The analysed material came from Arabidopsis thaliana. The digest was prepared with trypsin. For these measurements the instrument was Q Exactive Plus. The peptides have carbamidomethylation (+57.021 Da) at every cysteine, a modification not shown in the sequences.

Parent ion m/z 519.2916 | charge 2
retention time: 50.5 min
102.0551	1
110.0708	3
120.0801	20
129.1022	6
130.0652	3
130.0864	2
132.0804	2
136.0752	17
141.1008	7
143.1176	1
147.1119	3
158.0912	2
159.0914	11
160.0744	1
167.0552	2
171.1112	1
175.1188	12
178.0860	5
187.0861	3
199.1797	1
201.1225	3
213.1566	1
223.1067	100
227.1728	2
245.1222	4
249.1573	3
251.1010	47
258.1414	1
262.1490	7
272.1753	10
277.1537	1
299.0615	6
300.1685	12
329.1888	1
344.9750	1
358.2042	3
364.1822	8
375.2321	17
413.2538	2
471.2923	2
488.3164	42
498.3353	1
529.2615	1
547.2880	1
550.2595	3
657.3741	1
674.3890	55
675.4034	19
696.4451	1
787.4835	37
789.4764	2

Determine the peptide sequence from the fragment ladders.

Precursor m/z = 519.2916, charge = 2+, neutral mass = 1036.569 Da.

The y-ion series, read from the C-terminus, with a start of 19.018 (water plus a proton):
y1 175.1188: +156.1010 = R
y2 262.1490: +87.0302 = S
y3 375.2321: +113.0831 = L/I
y4 488.3164: +113.0843 = L/I
y5 674.3890: +186.0726 = W
y6 787.4835: +113.0945 = L/I
From the last y ion to the whole peptide (MH+): 250.09 = a gap (could be S + Y, in either order)

From a start of one proton (1.007), the b ions read from the N-terminal end:
b2 251.1010: +250.0937 = a gap (could be S + Y, in either order)
b3 364.1822: +113.0812 = L/I
b4 550.2595: +186.0773 = W

What the steps support is <250.0937>LWLLSR; they leave the rest open. L is written for L/I.

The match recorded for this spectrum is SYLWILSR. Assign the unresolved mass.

The gap of 250.0937 is SY, calculated 250.095.
The whole peptide comes to 1036.571 Da, against 1036.569 measured.

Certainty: 99%
Explained peaks: 175.12 is y1, 262.15 is y2, 375.23 is y3, 488.32 is y4, 674.39 is y5, 787.48 is y6, 251.10 is b2, 364.18 is b3, 550.26 is b4, 158.09 is y1-17, 245.12 is y2-17, 358.20 is y3-17, 471.29 is y4-17, 657.37 is y5-17, 329.19 is y5-17^2, 223.11 is a2, 199.18 is internal-IL-28, 201.12 is internal-LS, 227.17 is internal-IL, 249.16 is internal-YL-28, 272.18 is internal-LW-28, 277.15 is internal-YL, 300.17 is internal-LW, 413.25 is internal-LWI, 136.08 is imm Y, 159.09 is imm W